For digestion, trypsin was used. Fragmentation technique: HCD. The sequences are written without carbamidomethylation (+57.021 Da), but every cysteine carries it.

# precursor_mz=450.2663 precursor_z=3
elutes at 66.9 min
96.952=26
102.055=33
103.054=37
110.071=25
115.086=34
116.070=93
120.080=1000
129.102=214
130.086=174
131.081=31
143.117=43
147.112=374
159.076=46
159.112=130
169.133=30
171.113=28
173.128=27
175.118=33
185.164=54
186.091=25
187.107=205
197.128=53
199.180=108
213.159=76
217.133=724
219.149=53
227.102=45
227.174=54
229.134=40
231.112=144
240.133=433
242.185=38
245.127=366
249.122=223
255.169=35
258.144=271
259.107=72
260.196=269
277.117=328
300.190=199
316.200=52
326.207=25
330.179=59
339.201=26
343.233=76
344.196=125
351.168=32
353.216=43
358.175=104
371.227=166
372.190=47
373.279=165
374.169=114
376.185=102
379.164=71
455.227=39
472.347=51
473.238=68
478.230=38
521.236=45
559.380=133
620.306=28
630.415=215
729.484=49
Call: EFVPFVASVLIK [0.99]
Modified residues: none
Molecular formula: C67H105N13O16
Monoisotopic mass: 1347.7802 Da
Residues whose order the peaks leave open: E1-F2
Fragment ions: 102.055 = a1 | 120.080 = imm. F | 129.102 = y1-H2O | 130.086 = y1-NH3 | 131.081 = int(AS-CO) | 143.117 = int(VA-CO) | 147.112 = y1 | 159.076 = int(AS) | 159.112 = int(SV-CO) | 169.133 = int(VP-CO) | 171.113 = int(VA) | 185.164 = int(VL-CO) | 187.107 = int(SV) | 197.128 = int(VP) | 199.180 = int(LI-CO) | 213.159 = int(VL) | 217.133 = int(PF-CO) | 227.174 = int(LI) | 240.133 = int(VAS-H2O) | 242.185 = y2-H2O | 245.127 = int(PF) | 249.122 = a2 | 258.144 = int(VAS) | 259.107 = b2-H2O | 260.196 = y2 | 277.117 = b2 | 300.190 = int(SVL) | 344.196 = int(FVP) | 358.175 = b3-H2O | 371.227 = int(ASVL) | 373.279 = y3 | 376.185 = b3 | 455.227 = b4-H2O | 472.347 = y4 | 473.238 = b4 | 559.380 = y5 | 620.306 = b5 | 630.415 = y6 | 729.484 = y7